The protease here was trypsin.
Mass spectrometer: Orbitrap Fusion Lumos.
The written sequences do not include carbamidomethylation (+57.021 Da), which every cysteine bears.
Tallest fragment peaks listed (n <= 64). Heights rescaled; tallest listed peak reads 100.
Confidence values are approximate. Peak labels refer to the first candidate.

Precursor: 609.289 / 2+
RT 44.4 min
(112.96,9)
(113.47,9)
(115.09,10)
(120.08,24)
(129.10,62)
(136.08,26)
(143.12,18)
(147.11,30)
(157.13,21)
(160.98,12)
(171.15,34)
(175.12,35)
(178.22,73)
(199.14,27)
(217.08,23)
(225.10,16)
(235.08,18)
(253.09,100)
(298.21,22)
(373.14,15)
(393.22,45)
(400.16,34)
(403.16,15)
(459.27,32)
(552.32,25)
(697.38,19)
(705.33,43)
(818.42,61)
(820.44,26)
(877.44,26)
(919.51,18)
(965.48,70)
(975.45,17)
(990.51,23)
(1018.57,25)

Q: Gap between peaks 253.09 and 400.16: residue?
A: Gap 147.07: phenylalanine (F), residue mass 147.07.

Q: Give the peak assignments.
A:
immonium F	120.08
y1	175.12
a2	225.10
b2-H2O	235.08
b2	253.09
b3	400.16
y4	459.27
y6	705.33
y7	818.42
y8	965.48

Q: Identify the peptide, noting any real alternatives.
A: {"DHFLMDGQVR": "confident"}